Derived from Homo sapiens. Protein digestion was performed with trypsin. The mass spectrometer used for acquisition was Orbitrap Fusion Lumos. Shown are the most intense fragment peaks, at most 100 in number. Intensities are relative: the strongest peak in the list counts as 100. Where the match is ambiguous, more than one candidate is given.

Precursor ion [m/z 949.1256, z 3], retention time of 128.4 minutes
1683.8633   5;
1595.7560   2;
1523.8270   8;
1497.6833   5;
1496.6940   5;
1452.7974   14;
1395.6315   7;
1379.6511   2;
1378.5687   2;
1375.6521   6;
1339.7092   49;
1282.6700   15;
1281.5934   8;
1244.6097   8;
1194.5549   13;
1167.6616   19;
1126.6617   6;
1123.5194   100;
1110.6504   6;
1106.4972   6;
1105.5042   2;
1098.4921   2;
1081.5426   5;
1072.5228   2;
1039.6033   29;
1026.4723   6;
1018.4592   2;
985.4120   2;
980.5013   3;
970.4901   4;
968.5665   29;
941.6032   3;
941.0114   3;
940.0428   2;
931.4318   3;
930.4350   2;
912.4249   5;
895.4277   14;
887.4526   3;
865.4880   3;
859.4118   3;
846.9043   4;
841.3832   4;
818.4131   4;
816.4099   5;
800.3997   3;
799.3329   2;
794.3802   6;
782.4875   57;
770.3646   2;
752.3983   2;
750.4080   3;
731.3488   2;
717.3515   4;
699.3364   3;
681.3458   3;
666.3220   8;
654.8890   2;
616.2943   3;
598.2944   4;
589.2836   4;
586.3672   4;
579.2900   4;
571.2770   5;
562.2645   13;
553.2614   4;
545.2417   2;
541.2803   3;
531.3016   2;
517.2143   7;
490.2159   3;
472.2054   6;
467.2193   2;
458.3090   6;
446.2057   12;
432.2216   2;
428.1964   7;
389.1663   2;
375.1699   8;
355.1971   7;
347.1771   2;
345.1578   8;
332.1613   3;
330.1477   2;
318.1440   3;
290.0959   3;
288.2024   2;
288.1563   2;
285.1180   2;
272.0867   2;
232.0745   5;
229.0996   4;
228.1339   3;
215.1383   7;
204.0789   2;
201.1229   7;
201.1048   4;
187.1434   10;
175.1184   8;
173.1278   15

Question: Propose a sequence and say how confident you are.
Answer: SLSSDVQVATFTLTNSAPMTQSFQER
Probability correct: 0.99
Next best: nothing close

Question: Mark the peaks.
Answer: 1123.5194 y(9) | 173.1278 a(2) | 895.4277 y(7) | 1194.5549 y(10) | 562.2645 y(9)++ | 175.1184 y(1) | 666.3220 y(5) | 1281.5934 y(11) | 1395.6315 y(12) | 201.1229 b(2) | 1026.4723 y(8) | 472.2054 b(5)-H2O | 794.3802 y(6) | 1106.4972 y(9)-NH3 | 571.2770 b(6)-H2O | 816.4099 b(8) | 1496.6940 y(13) | 553.2614 y(9)-H2O++ | 717.3515 b(7) | 589.2836 b(6) | 970.4901 b(10)-H2O | 846.9043 y(15)-H2O++ | 579.2900 y(4) | 699.3364 b(7)-H2O | 490.2159 b(5) | 887.4526 b(9) | 389.1663 internal SSDV | 288.1563 b(3) | 1105.5042 y(9)-H2O | 545.2417 internal PMTQS | 432.2216 y(3) | 330.1477 internal PMT

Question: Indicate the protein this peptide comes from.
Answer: Endonuclease domain-containing 1 protein (ENDOD1, O94919), residues 148 to 173.

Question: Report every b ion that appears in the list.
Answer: b2, b3, b5, b6, b7, b8 and b9.

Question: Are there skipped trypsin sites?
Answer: No missed sites.